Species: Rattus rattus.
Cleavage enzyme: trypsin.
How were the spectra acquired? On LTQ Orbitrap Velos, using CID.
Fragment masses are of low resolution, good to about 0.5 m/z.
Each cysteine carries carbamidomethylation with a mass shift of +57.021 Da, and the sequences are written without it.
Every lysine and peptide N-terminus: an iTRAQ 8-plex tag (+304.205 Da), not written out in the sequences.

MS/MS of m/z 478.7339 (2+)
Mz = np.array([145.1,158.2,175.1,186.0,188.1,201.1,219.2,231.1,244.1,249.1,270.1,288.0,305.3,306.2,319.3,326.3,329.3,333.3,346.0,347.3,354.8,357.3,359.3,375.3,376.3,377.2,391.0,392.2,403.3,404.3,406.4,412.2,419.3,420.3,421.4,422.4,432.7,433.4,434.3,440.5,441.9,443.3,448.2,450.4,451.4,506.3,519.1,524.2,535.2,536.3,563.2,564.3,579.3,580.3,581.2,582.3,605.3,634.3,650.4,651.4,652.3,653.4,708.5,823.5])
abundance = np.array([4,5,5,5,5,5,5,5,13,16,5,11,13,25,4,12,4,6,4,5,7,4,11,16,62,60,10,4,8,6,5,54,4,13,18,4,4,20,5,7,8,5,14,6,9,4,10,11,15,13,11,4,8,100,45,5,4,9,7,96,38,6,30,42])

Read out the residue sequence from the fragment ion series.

At charge 2+, a precursor m/z of 478.7339 gives a neutral mass of 955.453 Da.

We read the y series from the C-terminus, starting from water plus a proton (19.018):
y2 249.1: +230.1 = possibly D + D, or E + T, or M + V (order not shown)
y3 306.2: +57.1 = G
y4 377.2: +71.0 = A
y5 524.2: +147.0 = F
Final y -> MH+: 432.3 = possibly Q, or A + G, after taking off the terminal +304.21 (order not shown)

The b-ion series, read from the N-terminus, with a start of 1.007 (one proton):
b1 376.3: +375.3 = A with the terminal +304.21
b2 433.4: +57.1 = G
b3 580.3: +146.9 = F
b4 651.4: +71.1 = A
b5 708.5: +57.1 = G
b6 823.5: +115.0 = D
End of the b ladder to MH+ - H2O: 114.9 = D

AGFAGDD is the matched peptide, and its calculated mass is 955.455 Da.

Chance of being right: 0.99
What each peak is: 249.1 -> y2; 306.2 -> y3; 377.2 -> y4; 524.2 -> y5; 376.3 -> b1; 433.4 -> b2; 580.3 -> b3; 651.4 -> b4; 708.5 -> b5; 823.5 -> b6; 231.1 -> y2-H2O; 359.3 -> y4-H2O; 506.3 -> y5-H2O; 563.2 -> y6-H2O; 434.3 -> b2 M+1; 564.3 -> y6-H2O M+1; 652.3 -> b4 M+1